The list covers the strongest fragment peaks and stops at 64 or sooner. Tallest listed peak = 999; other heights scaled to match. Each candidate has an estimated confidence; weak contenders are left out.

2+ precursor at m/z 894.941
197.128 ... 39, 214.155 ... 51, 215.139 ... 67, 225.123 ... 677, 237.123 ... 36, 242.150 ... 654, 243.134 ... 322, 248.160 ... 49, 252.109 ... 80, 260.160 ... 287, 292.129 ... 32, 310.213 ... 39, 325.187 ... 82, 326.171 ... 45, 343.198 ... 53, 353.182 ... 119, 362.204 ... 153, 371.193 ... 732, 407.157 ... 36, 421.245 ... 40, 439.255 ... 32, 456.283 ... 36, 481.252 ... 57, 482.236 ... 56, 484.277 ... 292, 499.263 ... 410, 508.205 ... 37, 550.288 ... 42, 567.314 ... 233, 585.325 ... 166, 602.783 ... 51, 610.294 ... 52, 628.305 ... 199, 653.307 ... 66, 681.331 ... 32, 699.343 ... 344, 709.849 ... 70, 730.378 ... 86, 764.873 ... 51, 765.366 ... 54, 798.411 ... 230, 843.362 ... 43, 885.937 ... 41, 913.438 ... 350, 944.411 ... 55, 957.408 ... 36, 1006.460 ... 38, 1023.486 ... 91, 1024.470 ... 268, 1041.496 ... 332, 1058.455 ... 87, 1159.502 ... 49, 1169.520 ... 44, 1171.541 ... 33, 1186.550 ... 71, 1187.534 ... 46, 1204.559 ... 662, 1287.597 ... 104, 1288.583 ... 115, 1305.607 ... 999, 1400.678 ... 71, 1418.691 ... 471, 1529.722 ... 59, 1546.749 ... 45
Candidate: [+42.0106]-SLQLTYQDVAEHNTK 99%
Molecular formula: C77H121N21O28
Calculated mass: 1787.8690 Da
Backbone bonds with an ion: 12 of 14
Protein match: Putative membrane bound hemoprotein (CTHT_0041440, G0SA93)
Organism: Chaetomium thermophilum
Observed mass: 1787.867 Da
Peak assignments:
y2 +TK 248.160
y3 +N 362.204
y4 +H 499.263
y5 +E 628.305
y6 +A 699.343
y7 +V 798.411
y8 +D 913.438
y9 +Q 1041.496
y10 +Y 1204.559
y10++ 602.783
y11 +T 1305.607
y11++ 653.307
y12 +L 1418.691
y12++ 709.849
y13 +Q 1546.749
b2 +[+42.0106]-SL 243.134
b3 +Q 371.193
b4 +L 484.277
b5 +T 585.325
y4-H2O 481.252
y4-NH3 482.236
y5-H2O 610.294
y6-H2O 681.331
y9-H2O 1023.486
y9-NH3 1024.470
y10-H2O 1186.550
y10-NH3 1187.534
y11-H2O 1287.597
y11-NH3 1288.583
y12-H2O 1400.678
y13-NH3 1529.722
y13-H2O++ 764.873
y13-NH3++ 765.366
b2-H2O 225.123
b3-H2O 353.182
b5-H2O 567.314
b6-H2O 730.378
a2 215.139
a3 343.198
a4 456.283
p-H2O++ 885.937
int LQ-CO 214.155
int LQ 242.150
int HN 252.109
int YQ 292.129
int YQD 407.157
int TYQD 508.205

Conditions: The specimen is from Thermochaetoides thermophila. Experimental condition: material: purified mitochondrial complex I. For digestion, trypsin was used. MS2 spectra: HCD, acquired on Orbitrap Fusion Lumos.